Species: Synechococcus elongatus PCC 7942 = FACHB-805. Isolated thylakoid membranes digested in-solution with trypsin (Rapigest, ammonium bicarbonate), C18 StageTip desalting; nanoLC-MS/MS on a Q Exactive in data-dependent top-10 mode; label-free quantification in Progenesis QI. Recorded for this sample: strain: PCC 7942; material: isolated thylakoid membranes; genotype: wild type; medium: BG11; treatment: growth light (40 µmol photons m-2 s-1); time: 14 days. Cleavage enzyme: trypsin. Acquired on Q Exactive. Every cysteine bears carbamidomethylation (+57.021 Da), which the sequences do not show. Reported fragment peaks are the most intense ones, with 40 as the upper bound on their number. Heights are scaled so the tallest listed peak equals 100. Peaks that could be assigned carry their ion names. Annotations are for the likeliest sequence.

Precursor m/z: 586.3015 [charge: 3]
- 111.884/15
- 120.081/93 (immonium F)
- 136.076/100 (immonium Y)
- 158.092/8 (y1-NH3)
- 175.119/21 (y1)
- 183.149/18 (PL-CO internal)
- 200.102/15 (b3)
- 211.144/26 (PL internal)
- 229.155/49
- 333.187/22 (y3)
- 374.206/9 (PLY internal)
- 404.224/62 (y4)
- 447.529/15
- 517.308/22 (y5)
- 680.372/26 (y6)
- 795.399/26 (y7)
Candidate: AGAEPLYFLDYLATGR - 0.90
PTMs: none
Elemental formula: C82H121N19O24
Mass error: -0.3 ppm
Share of listed intensity explained: 85%
Bond coverage: 7 of 15
Taxon: Synechococcus elongatus
Observed mass: 1755.883 Da
Order taken from the database: A1-A3, E4-L9, T14-G15